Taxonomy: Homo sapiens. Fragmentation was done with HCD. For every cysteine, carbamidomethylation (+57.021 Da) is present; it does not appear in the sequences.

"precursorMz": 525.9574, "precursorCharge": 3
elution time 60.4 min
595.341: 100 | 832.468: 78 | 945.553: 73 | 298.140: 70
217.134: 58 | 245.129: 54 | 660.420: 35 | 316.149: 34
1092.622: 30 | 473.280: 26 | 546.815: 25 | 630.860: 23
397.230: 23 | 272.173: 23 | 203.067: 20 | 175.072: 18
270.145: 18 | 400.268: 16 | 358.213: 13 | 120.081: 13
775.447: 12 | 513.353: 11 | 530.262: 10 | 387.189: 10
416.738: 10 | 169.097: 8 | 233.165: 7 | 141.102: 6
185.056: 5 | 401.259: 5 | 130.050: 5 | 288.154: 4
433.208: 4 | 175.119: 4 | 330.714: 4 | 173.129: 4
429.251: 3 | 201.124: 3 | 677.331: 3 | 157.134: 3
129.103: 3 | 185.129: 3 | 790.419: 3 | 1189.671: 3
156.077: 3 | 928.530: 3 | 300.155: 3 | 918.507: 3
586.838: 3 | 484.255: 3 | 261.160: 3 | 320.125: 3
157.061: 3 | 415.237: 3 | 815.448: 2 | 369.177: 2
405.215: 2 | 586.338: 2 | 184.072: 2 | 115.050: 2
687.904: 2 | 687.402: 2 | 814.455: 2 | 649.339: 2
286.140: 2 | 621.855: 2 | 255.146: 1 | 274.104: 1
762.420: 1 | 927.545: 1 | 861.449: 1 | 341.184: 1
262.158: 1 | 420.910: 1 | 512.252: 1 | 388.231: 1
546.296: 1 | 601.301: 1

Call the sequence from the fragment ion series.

The neutral mass calculated from the precursor m/z 525.9574 and charge 3+ is 1574.850 Da.

y ions in order from the C-terminus, measured from water plus a proton (19.018):
y1 175.119: +156.101 = R
y2 272.173: +97.054 = P
y3 400.268: +128.095 = K
y4 513.353: +113.085 = L/I
y5 660.420: +147.067 = F
y6 775.447: +115.027 = D
y7 832.468: +57.021 = G
y8 945.553: +113.085 = L/I
y9 1092.622: +147.069 = F
y10 1189.671: +97.049 = P
MH+ - last y ion: 386.19 = residues not identified by this step

b series, N-terminal residue first, counted from a proton (1.007):
b2 203.067: +202.060 = a gap (could be A + M, or D + S, in either order)
b3 316.149: +113.082 = L/I
b4 387.189: +71.040 = A

From these steps alone: [202.060]LAPFLGDFLKPR. L is written for L/I.

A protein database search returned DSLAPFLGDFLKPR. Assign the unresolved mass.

DS accounts for the 202.060 gap (calc. 202.059).
Its calculated mass is 1574.846 Da, and the precursor gives 1574.850.

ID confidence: very strong
Identified fragments: y1 = 175.119 | y2 = 272.173 | y3 = 400.268 | y4 = 513.353 | y5 = 660.420 | y5++ = 330.714 | y6 = 775.447 | y6++ = 388.231 | y7 = 832.468 | y7++ = 416.738 | y8 = 945.553 | y8++ = 473.280 | y9 = 1092.622 | y9++ = 546.815 | y10 = 1189.671 | y10++ = 595.341 | y11++ = 630.860 | y11+++ = 420.910 | y12++ = 687.402 | b2 = 203.067 | b3 = 316.149 | b4 = 387.189 | y2-NH3 = 255.146 | y7-H2O = 814.455 | y7-NH3 = 815.448 | y8-H2O = 927.545 | y8-NH3 = 928.530 | y10-H2O++ = 586.338 | y11-H2O++ = 621.855 | b2-H2O = 185.056 | b3-H2O = 298.140 | b4-H2O = 369.177 | a2 = 175.072 | a3 = 288.154 | int. AP-CO = 141.102 | int. LA-CO = 157.134 | int. AP = 169.097 | int. SL-CO = 173.129 | int. LA = 185.129 | int. SL = 201.124 | int. PF-CO = 217.134 | int. FL-CO = 233.165 | int. PF = 245.129 | int. FL = 261.160 | int. LGD = 286.140 | int. GDF = 320.125 | int. PFL = 358.213 | int. PFLG = 415.237 | int. LAPF = 429.251 | int. FLGD = 433.208 | int. PFLGD = 530.262 | int. PFLGDF = 677.331 | imm F = 120.081 | y10-H2O++ M+1 = 586.838 | y12++ M+1 = 687.904